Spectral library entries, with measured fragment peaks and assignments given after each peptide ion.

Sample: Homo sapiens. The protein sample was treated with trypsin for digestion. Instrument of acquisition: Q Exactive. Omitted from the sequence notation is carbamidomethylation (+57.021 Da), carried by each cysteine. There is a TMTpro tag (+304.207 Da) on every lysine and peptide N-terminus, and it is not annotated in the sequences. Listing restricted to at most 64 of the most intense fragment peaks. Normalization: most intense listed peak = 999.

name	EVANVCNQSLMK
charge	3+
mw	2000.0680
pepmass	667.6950
#m/z,INTENSITY,label
275.0800,105,internal CN
305.2113,63,intact tag
312.1288,62,
323.2242,62,
386.1117,42,
388.2834,33,
403.1374,51,internal CNQ
434.2547,125,b1
451.3199,651,y1
455.1326,54,
459.3676,54,
472.1577,57,
490.1714,23,internal CNQS
533.3237,183,b2
582.3580,999,y2
604.3602,285,b3
629.4734,107,
690.4080,38,a4
695.4420,378,y3
718.4026,852,b4
742.5565,90,
782.4738,542,y4
789.4767,77,a5
817.4705,915,b5
855.6423,70,
886.4914,61,
977.5009,369,b6
1091.5419,158,b7
Est. probability: 99%

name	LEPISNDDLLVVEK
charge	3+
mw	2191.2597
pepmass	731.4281
#m/z,INTENSITY,label
317.1091,37,internal SND
345.1035,54,internal NDD
388.2872,23,
390.3031,16,a1
418.2930,83,b1
432.1354,305,internal SNDD
451.3185,408,y1
545.2200,86,
547.3403,524,b2
562.3460,50,y2-H2O
580.3620,683,y2
632.3954,25,
642.2720,176,internal PISNDD
644.3937,64,b3
679.4295,999,y3
757.4764,950,b4
778.4980,449,y4
826.4960,34,b5-H2O
844.5060,131,b5
891.5810,98,y5
1188.6041,905,b8
1301.6875,406,b9
Est. probability: 99%

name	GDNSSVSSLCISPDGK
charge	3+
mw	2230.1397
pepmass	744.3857
#m/z,INTENSITY,label
274.1209,53,internal LC
305.2151,40,intact tag
343.1452,41,internal SLC-H2O
361.1524,79,internal SLC
437.9532,29,
451.3178,39,y1
478.0945,28,
508.3394,234,y2
613.6766,42,
623.3663,104,y3
702.9367,37,
720.4183,999,y4
747.3575,112,b5-H2O
752.1183,40,
765.3680,160,b5
807.4500,715,y5
846.4238,90,b6-H2O
864.4351,243,b6
920.5358,82,y6
951.4694,138,b7
1020.4908,110,b8-H2O
1076.9694,126,
1080.5638,121,y7
1086.9993,78,
1102.5553,82,
1113.3137,74,
1151.5791,164,b9
1190.6290,81,
1220.6027,156,
1240.0875,121,
1253.0750,114,
1311.6182,128,b10
Est. probability: 99%

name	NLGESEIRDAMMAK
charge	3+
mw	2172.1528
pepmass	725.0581
#m/z,INTENSITY,label
305.2138,91,intact tag
323.2248,81,
388.2863,39,
419.2534,141,b1
451.3188,180,y1
459.3687,41,
504.3447,25,a2
522.3563,189,y2
530.4068,60,
532.3414,76,b2
589.3638,29,b3
592.2881,83,
620.3465,180,y8(2+)
643.4911,34,
653.3969,99,y3
660.3511,35,
691.3569,74,
718.4047,197,b4
728.3810,50,y10(2+)
774.3951,91,
784.4389,93,y4
792.4051,89,
805.4373,42,b5
855.4746,95,y5
891.4726,52,
934.4788,462,b6
970.4982,128,y6
998.5049,60,
1000.5107,104,
1007.0151,844,
1009.0216,999,
1084.5679,92,
1851.8739,699,
1858.8923,428,
1861.9149,708,
Est. probability: 99%

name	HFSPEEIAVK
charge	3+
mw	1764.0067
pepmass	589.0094
#m/z,INTENSITY,label
305.2132,74,intact tag
323.2254,41,
344.1912,87,
356.1441,419,internal PEE
388.2858,37,
390.3030,20,
414.2757,58,a1
418.2972,32,
442.2709,314,b1
451.3178,999,y1
459.3730,159,
469.2278,95,internal PEEI
516.2568,157,b6(2+)
550.3807,815,y2
561.3445,74,a2
572.4520,151,
621.4230,965,y3
648.3775,61,a3
658.3605,176,b3-H2O
676.3712,914,b3
734.5062,300,y4
758.5500,47,
833.4999,74,
863.5478,69,y5
1031.5072,239,b6
Est. probability: 99%